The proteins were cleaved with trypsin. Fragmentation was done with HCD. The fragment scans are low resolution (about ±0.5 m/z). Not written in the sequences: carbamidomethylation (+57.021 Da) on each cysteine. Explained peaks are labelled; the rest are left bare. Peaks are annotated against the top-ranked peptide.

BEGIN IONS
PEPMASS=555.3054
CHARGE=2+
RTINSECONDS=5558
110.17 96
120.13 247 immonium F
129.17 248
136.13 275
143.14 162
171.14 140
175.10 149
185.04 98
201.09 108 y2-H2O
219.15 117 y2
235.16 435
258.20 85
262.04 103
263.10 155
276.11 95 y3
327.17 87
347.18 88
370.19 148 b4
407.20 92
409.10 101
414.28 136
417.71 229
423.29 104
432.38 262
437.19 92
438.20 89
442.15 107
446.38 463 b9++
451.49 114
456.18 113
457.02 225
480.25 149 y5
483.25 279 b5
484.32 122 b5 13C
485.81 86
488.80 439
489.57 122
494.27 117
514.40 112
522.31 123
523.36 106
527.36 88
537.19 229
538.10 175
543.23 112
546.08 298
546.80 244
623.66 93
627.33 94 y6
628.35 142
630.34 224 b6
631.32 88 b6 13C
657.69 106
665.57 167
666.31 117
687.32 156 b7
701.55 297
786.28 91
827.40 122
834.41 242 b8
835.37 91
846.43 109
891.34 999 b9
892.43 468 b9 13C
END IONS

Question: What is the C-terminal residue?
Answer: Serine, symbol S.

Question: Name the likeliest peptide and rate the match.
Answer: KAGLLFGM[Oxidation]GLS, probability 99%

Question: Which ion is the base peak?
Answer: The signal at m/z 891.34 is annotated b9: the first 9 residues (KAGLLFGMG), charge 1+.